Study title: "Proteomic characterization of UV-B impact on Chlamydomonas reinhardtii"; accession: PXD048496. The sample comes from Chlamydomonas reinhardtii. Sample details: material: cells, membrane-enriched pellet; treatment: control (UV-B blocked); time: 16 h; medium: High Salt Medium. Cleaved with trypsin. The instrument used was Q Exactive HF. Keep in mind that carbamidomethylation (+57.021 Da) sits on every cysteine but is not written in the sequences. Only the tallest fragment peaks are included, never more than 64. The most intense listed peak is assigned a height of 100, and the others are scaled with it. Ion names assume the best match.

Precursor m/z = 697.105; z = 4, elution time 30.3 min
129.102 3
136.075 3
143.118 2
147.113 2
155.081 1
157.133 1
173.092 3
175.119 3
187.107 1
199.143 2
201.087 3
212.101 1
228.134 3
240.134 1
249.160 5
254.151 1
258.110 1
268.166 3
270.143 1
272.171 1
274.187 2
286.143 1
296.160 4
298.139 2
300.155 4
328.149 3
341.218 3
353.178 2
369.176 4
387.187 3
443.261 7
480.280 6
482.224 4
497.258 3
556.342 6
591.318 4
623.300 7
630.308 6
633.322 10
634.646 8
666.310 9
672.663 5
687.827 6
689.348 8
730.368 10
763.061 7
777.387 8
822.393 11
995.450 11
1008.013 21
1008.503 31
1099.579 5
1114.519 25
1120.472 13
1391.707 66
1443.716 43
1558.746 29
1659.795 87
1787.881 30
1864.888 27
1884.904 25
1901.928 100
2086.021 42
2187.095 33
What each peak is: y1+ +R 175.119, y10++ 630.308, y12+ +LA 1443.716, y13+ +D 1558.746, y14+ +T 1659.795, y15+ +K 1787.881, y16+ +N 1901.928, y16+++ 634.646, y17++ +I 1008.013, y19+ +TA 2187.095, b2+ +EA 201.087, y16-NH3+ 1884.904, b3-H2O+ 296.160, b5-H2O+ 482.224, a2+ 173.092, internal IN 228.134, internal QE 258.110, internal LAD 300.155, internal PET 328.149, internal ADVT 387.187
Proposed peptides:
1. EALADVTAINKTDLASPETQEQERR (confidence 90%)
Mods: none | Calculated monoisotopic mass: 2784.3890 Da | Intensity explained: 53% | Order taken from the database: E1-A2, L3-V6, T7-A8, L14-A15, S16-R24